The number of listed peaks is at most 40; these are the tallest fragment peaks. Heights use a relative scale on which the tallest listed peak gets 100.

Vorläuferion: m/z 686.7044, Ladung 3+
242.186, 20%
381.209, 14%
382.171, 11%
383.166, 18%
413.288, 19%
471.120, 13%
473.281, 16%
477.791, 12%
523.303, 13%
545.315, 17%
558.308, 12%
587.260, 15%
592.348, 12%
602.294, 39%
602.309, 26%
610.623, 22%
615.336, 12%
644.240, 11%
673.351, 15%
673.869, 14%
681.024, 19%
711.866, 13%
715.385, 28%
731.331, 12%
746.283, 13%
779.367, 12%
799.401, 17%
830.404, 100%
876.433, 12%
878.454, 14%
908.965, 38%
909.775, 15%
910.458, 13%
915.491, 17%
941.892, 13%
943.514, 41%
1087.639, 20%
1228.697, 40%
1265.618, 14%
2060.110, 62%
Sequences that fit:
  KLPGKDEFTVIDLGNNAAR	0.90
Modified residues: none
Chemical formula: C90H148N26O29
Error: +0.4 ppm
Bond coverage: 6 of 18
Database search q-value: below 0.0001
Explained peaks: 602.294 [y6] | 715.385 [y7] | 830.404 [y8] | 908.965 [y17^2] | 242.186 [b2] | 915.491 [b8] | 558.308 [b10^2] | 1228.697 [b11] | 681.024 [precursor-NH3^3]

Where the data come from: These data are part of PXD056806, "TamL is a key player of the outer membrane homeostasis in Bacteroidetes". The analysed material came from Flavobacterium johnsoniae. Sample details: medium: CYE medium. Proteins were subjected to digestion with trypsin. Instrument of acquisition: timsTOF Pro.